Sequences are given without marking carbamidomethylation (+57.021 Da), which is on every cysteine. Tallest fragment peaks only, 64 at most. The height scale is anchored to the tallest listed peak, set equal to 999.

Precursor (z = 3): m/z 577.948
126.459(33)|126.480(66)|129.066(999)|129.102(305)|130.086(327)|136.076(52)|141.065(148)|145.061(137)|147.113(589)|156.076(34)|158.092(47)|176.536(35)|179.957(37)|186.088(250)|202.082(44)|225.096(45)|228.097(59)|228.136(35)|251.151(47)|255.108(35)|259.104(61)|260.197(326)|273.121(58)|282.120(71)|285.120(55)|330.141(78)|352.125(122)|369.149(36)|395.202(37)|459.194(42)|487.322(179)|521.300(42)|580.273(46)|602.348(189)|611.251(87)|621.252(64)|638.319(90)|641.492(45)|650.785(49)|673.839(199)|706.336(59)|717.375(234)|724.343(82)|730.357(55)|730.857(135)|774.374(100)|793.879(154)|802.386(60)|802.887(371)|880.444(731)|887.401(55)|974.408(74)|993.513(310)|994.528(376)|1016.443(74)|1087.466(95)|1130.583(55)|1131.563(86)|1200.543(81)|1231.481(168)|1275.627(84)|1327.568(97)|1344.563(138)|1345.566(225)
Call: GAGSNAGSHLYDDNLIK (confidence 99%)
PTMs: none
Formula: C73H114N22O27
Calculated monoisotopic mass: 1730.8224 Da
Cleavages seen: 11 of 16
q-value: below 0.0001
Organism: Sordaria macrospora
Observed mass: 1730.822 Da
Residues whose order the peaks leave open: G1-A2, N5-S8, N14-L15
Peak identities: b2 129.07; y7 880.44; y1 147.11; y1-NH3 130.09; y2 260.20; y8 993.51; y1-H2O 129.10; b3 186.09; y6 717.38; y5 602.35; y4 487.32; y15-NH3++ 793.88; GS internal 145.06; AGSN internal 330.14; GSH internal 282.12; GSN internal 259.10; y15++ 802.39; b4 273.12; y13++ 730.36; y9 1130.58; imm. Y 136.08; a3 158.09; HL internal 251.15; SH internal 225.10; SN internal 202.08; GSHL internal 395.20; b5-H2O 369.15; NL internal 228.14; b4-H2O 255.11

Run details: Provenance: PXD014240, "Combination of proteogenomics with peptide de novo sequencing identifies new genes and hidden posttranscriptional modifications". The sample derives from Sordaria macrospora. Sample conditions: strain: R19027 (wild type); genotype: wild type; genome: PRJNA391581; material: mycelium; time: 7 days; medium: BMM liquid medium; method: trypsin digestion, pH 8. The protease used was trypsin.